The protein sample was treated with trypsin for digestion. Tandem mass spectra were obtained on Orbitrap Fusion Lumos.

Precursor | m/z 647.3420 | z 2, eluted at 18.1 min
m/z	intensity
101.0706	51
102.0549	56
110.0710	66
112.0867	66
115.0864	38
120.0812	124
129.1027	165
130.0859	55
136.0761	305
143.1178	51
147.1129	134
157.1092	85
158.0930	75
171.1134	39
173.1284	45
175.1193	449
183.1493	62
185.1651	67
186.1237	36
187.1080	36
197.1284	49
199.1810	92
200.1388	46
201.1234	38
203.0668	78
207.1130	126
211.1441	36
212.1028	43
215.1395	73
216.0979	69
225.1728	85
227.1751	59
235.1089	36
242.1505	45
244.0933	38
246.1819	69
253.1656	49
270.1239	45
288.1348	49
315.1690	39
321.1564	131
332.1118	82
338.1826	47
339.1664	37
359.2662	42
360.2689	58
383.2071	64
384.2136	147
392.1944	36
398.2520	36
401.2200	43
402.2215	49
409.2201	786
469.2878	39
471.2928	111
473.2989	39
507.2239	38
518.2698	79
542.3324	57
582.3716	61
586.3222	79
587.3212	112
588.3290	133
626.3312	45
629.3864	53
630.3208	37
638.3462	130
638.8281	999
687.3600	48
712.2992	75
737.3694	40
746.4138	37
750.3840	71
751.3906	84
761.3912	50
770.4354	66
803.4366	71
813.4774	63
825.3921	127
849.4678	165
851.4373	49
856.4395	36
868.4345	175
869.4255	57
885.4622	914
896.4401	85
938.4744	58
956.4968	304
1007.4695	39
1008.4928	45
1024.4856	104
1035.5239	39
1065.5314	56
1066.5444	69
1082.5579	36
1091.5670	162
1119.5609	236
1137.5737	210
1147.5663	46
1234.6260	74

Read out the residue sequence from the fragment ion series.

Precursor (2+) at m/z 647.3420: neutral mass 1292.669 Da.

The y-ion series, read from the C-terminus, with a start of 19.018 (water plus a proton):
y1 175.1193: +156.1015 = R
y2 338.1826: +163.0633 = Y
y3 409.2201: +71.0375 = A
y? 825.3921: +416.1720 = a gap that this step does not resolve
y? 1024.4856: +199.0935 = a gap that could be A + Q
y? 1137.5737: +113.0881 = L/I
Intact peptide (MH+) less the final y ion: 156.10 = R

The b ions, taken from the N-terminus, build up from a proton (1.007):
b? 398.2520: +397.2447 = a gap that this step does not resolve
b? 469.2878: +71.0358 = A
b? 582.3716: +113.0838 = L/I
b? 770.4354: +188.0638 = a gap that could be G + M, or S + T
b? 885.4622: +115.0268 = D
b? 956.4968: +71.0346 = A
b? 1119.5609: +163.0641 = Y
From the last b ion up to MH+ less water: 156.11 = R

Given the precursor mass, the b ion at 398.2520 and the y ion at 1024.4856 break bonds that are 128.05 apart: Q

Together the steps give RLQAL(188.0638 Da)DAYR, with each open stretch written as its mass. Mass does not tell L from I, so L stands for either.

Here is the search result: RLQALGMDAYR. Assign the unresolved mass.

GM weighs 188.062, for the gap of 188.0638.
The peptide's calculated mass is 1292.666 Da.

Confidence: near certain
Fragment matches: 175.12 -> y1 +R; 338.18 -> y2 +Y; 409.22 -> y3 +A; 825.39 -> y7; 1024.49 -> y9 +QA; 1137.57 -> y10 +L; 398.25 -> b3 +RLQ; 469.29 -> b4 +A; 582.37 -> b5 +L; 770.44 -> b7 +GM; 885.46 -> b8 +D; 956.50 -> b9 +A; 1119.56 -> b10 +Y; 157.11 -> y1-H2O; 158.09 -> y1-NH3; 321.16 -> y2-NH3; 392.19 -> y3-NH3; 507.22 -> y4-NH3; 1007.47 -> y9-NH3; 253.17 -> b2-NH3; 868.43 -> b8-NH3; 1091.57 -> a10; 638.83 -> precursor-NH3²⁺; 143.12 -> internal-LG-CO; 171.11 -> internal-LG; 207.11 -> internal-AY-CO; 235.11 -> internal-AY; 242.15 -> internal-LQ; 101.07 -> Imm-Q; 112.09 -> Imm-R-NH3; 136.08 -> Imm-Y